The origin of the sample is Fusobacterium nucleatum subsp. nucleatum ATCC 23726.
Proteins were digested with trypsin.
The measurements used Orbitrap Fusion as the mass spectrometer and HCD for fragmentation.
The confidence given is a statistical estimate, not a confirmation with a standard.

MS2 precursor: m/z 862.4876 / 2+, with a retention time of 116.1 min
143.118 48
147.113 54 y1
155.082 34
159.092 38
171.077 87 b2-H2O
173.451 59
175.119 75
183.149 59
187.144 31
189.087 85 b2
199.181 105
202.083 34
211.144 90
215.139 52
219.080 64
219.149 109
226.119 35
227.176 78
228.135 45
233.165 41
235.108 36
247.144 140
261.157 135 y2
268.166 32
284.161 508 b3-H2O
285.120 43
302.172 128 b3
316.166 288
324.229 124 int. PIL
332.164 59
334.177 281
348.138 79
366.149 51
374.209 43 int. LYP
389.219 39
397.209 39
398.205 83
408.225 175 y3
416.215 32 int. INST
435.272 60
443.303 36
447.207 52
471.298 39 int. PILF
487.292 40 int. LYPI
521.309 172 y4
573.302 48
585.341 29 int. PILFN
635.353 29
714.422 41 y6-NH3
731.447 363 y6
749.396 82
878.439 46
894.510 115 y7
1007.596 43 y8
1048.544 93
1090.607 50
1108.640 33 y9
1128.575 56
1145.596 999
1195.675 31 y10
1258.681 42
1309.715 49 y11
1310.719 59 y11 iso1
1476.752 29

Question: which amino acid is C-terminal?
That is lysine (K).

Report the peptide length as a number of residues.
15 residues long.

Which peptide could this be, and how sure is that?
1. STLINSTLYPILFNK | firm, 99%
Probably co-isolated: VFSMIPGLENAEFIR (2+, m/z 861.95): y1 175.119, b2 247.144, b3 334.177, y3 435.272, y5 635.353, y6 749.396, y7 878.439, y9 1048.544, y10 1145.596, y11 1258.681, y13 1476.752